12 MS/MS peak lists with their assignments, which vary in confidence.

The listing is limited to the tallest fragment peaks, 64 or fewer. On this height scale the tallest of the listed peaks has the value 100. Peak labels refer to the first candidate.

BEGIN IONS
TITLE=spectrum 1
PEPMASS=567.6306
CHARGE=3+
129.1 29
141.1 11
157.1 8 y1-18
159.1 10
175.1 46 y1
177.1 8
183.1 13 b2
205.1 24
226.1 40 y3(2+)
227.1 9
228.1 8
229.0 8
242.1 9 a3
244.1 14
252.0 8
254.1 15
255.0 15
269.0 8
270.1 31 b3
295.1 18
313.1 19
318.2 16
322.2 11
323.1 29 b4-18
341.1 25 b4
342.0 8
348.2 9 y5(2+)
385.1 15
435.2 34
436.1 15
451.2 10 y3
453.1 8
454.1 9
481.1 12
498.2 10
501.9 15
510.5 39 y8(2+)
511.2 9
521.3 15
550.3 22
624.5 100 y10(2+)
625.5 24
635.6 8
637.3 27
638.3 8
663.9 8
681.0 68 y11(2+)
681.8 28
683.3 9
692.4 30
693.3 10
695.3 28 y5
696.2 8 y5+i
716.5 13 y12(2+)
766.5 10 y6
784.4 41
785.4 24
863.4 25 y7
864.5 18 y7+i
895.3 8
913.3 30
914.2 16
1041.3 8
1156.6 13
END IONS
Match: (-17.03)-QASALIDRPAPFFER (high, 99%)
Backbone bonds with an ion: 10 of 14
Protein: Band 4.1-like protein 1 (Epb41l1, Q9WTP0)
Stretches of unproven order: Q1-A2, I6-D7, P11-F12, F13-E14

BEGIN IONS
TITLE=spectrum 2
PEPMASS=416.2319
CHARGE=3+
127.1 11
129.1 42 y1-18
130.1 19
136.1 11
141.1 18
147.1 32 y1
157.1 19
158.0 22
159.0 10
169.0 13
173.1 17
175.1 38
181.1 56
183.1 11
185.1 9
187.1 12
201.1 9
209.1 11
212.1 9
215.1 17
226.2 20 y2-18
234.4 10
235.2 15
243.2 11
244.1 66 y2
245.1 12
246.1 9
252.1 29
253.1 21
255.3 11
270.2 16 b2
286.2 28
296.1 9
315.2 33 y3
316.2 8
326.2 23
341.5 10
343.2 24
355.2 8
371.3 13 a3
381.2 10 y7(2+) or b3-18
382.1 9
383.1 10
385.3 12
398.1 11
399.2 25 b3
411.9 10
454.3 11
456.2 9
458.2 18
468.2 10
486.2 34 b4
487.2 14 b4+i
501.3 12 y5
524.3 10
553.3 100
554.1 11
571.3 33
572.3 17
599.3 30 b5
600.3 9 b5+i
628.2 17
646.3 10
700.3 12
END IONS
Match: LRESLM(+15.99)SVAPK (high, 99%)
Backbone bonds with an ion: 8 of 10
Protein: 4-aminobutyrate aminotransferase, mitochondrial (Abat, P50554)
Stretches of unproven order: L1-R2, S7-V8

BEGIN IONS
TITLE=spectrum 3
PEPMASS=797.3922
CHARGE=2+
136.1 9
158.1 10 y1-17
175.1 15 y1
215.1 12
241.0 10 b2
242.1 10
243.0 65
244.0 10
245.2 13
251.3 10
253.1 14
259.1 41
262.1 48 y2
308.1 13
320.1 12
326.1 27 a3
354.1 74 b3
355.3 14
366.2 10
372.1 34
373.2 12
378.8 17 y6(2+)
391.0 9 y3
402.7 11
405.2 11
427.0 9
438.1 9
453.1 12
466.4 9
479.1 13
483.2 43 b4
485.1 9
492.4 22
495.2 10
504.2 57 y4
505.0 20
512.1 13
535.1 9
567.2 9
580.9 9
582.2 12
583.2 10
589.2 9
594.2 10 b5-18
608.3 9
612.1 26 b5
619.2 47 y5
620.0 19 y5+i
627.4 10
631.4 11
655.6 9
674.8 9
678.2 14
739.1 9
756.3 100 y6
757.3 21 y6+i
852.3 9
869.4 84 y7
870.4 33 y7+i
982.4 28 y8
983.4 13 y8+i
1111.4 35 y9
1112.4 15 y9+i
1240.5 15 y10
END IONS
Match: (-17.03)-QELEEILHDLESR (high, 99%)
Backbone bonds with an ion: 11 of 12
Protein: Myosin-10 (Myh10, Q9JLT0)
Stretches of unproven order: Q1-E2

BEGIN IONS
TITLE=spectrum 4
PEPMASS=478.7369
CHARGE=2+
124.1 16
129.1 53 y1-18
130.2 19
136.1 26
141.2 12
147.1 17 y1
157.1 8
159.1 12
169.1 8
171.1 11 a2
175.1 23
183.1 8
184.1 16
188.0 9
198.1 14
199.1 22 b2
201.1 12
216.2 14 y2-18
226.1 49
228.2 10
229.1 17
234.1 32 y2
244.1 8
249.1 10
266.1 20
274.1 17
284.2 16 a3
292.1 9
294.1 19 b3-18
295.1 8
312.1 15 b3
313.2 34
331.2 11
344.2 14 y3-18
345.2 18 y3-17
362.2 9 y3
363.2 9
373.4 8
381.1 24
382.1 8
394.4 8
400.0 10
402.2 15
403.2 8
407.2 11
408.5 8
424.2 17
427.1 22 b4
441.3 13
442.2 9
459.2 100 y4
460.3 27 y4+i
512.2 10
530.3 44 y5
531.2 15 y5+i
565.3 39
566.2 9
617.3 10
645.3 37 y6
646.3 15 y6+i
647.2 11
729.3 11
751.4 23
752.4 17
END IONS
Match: (-17.03)-QSIDAPQSK (high, 99%)
Backbone bonds with an ion: 7 of 8
Protein: 2,4-dienoyl-CoA reductase [(3E)-enoyl-CoA-producing], mitochondrial (Decr1, Q64591)
Stretches of unproven order: Q1-S2

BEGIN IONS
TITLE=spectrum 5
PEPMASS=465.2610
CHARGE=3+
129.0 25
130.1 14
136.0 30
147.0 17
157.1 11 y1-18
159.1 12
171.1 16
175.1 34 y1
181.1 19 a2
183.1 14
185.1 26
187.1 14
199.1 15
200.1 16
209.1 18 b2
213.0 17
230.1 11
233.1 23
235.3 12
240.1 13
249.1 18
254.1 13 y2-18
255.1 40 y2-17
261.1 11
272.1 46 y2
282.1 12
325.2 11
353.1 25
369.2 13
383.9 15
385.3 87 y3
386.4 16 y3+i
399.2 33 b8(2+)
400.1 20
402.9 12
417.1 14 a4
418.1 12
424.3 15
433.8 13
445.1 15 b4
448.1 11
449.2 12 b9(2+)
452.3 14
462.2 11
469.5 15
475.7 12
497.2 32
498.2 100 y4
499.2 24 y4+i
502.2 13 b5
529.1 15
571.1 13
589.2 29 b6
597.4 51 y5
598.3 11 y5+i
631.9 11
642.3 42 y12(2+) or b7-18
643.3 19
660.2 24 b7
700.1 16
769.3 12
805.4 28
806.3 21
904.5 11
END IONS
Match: (-17.03)-QPVHGSAHVLIPR (high, 99%)
Backbone bonds with an ion: 10 of 12
Protein: Protein Shroom2 (Shroom2, Q7TP36)
Stretches of unproven order: Q1-P2, V3-H4

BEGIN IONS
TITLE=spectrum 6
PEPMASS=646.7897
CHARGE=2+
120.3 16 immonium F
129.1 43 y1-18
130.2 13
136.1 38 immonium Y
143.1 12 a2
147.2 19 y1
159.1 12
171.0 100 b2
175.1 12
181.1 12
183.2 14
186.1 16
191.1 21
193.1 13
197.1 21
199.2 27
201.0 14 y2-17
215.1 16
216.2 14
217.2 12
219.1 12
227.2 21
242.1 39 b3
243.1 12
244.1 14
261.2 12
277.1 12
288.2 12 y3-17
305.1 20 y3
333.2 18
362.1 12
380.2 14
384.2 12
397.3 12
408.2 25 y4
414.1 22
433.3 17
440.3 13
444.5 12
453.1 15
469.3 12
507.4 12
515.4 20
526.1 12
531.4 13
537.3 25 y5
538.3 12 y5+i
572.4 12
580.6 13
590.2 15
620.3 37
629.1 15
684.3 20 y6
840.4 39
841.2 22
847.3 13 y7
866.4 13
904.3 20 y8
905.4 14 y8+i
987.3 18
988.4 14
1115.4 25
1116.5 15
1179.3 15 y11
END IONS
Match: IGAFGYM(+15.99)ECSAK (high, 99%)
Backbone bonds with an ion: 10 of 11
Protein: Transforming protein RhoA (Rhoa, P61589)
Stretches of unproven order: S10-A11

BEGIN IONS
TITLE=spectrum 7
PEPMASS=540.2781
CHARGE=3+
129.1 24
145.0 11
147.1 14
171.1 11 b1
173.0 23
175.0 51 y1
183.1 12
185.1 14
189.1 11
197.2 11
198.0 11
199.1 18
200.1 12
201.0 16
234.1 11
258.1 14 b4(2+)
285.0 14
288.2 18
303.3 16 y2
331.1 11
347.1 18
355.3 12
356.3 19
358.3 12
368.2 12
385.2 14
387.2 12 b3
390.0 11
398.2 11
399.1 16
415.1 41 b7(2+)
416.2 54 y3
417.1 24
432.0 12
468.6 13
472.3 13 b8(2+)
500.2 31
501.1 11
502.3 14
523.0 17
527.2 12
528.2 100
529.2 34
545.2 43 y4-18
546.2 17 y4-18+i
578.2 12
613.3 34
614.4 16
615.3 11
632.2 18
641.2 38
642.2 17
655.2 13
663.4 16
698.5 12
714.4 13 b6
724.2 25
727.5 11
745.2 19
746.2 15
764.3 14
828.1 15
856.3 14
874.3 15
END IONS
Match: (+42.01)-QESKKANDIM(+15.99)LQR (low, 60%); else QESKK(+42.01)ANDIM(+15.99)LQR (very low, 25%); else QESK(+42.01)KANDIM(+15.99)LQR (very low, 10%)
The peaks do not settle the modification site.
Protein: Cancer-associated gene 1 protein homolog (Cage1, Q66HB6)

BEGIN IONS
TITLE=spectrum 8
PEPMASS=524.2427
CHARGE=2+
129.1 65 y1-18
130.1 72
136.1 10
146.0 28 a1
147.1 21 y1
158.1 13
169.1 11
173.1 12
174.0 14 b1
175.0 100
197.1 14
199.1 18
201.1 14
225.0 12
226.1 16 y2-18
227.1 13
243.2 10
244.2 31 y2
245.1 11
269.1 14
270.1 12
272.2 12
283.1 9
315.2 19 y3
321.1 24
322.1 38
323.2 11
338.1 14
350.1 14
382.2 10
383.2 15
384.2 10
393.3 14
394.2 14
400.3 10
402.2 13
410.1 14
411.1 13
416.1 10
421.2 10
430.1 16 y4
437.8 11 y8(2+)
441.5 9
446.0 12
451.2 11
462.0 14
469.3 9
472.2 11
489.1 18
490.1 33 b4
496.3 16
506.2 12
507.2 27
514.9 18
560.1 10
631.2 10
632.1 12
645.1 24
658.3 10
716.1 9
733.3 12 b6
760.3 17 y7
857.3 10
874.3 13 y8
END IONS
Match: (+42.01)-MNDSKDAPK (high, 99%)
Backbone bonds with an ion: 7 of 8
Protein: Thioredoxin reductase 1, cytoplasmic (Txnrd1, O89049)
Stretches of unproven order: D3-S4

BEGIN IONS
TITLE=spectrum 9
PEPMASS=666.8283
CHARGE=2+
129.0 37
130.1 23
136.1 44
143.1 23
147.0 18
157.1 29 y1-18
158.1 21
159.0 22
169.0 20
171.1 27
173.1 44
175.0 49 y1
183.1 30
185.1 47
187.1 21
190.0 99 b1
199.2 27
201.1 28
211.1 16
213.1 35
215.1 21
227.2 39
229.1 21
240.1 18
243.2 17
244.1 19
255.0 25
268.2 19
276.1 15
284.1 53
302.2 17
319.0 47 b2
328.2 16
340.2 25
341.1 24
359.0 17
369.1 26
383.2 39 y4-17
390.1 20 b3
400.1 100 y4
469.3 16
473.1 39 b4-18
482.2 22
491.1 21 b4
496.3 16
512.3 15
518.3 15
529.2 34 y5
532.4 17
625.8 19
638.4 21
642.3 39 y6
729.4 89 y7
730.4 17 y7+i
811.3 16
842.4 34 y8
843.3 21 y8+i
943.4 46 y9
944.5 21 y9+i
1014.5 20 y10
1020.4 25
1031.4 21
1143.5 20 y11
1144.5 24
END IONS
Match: (+42.01)-M(+15.99)EATLSLEPAGR (high, 99%)
Backbone bonds with an ion: 9 of 11
Protein: Acyl-coenzyme A thioesterase 1 (Acot1, O88267)
Stretches of unproven order: P9-G11

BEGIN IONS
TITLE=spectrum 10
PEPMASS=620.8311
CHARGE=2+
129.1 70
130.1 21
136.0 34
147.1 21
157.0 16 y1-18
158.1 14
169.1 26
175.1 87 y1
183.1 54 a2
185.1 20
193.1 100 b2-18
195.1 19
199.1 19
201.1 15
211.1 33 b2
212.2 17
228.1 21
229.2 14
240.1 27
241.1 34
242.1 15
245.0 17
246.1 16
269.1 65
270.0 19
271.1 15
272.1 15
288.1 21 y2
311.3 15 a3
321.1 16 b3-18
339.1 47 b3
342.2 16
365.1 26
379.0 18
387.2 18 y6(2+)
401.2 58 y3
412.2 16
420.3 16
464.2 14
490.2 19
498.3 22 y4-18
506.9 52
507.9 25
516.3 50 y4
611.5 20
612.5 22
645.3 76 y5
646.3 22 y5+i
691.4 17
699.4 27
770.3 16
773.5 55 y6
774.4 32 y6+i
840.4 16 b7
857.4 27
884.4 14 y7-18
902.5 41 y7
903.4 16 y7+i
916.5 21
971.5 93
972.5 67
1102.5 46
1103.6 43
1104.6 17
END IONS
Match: (-17.03)-QVQEKEDLLR (high, 99%)
Backbone bonds with an ion: 8 of 9
Protein: Swi5-dependent recombination DNA repair protein 1 homolog (Sfr1, Q6TXG9)
Stretches of unproven order: Q1-V2

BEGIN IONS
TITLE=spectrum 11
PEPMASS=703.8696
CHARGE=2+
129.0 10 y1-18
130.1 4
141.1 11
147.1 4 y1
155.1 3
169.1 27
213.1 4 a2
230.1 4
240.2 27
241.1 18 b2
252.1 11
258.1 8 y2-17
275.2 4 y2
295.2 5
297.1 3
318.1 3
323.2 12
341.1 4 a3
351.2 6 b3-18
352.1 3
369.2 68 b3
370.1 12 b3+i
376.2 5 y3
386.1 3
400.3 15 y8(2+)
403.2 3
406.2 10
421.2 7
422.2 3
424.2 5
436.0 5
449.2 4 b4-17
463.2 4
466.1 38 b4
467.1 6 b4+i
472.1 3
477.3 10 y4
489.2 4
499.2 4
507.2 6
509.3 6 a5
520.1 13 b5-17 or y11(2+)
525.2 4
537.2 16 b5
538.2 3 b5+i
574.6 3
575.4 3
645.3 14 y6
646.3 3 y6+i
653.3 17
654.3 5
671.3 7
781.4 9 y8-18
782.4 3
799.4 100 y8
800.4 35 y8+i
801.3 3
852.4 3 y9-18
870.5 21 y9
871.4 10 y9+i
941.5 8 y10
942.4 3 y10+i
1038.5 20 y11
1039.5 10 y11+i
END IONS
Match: (-17.03)-QEQPAAPGPATTKK (high, 99%)
Backbone bonds with an ion: 10 of 13
Protein: Cell cycle exit and neuronal differentiation protein 1 (Cend1, Q5FVI4)
Stretches of unproven order: Q1-E2, P7-G8, P9-A10

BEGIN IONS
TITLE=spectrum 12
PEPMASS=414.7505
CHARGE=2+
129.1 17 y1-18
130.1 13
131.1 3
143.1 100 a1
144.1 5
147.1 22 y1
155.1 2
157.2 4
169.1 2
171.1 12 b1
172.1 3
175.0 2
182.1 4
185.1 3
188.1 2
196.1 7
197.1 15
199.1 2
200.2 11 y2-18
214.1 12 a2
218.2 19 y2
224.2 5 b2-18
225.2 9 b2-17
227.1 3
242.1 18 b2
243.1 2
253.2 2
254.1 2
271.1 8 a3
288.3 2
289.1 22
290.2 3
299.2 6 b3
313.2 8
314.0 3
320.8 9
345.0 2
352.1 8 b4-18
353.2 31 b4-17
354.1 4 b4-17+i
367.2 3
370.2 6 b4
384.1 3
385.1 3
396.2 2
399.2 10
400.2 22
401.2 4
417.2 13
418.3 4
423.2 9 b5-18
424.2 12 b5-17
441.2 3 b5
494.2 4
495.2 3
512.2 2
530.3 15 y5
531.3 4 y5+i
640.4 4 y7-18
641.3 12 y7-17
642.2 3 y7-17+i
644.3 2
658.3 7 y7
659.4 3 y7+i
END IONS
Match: (+42.01)-KAGAAK(+42.01)AK (fairly high, 85%); else K(+42.01)AGAAK(+42.01)AK (very low, 10%)
The peaks do not settle the modification site.
Backbone bonds with an ion: 7 of 7
Protein: Histone H1.4 (H1-4, P15865)
Stretches of unproven order: none

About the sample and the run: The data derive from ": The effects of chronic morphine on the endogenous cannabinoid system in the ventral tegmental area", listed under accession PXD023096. The sample analysed here came from Rattus norvegicus. Instrument for these spectra: Orbitrap Fusion Lumos. Fragment masses are of low resolution, good to about 0.5 m/z.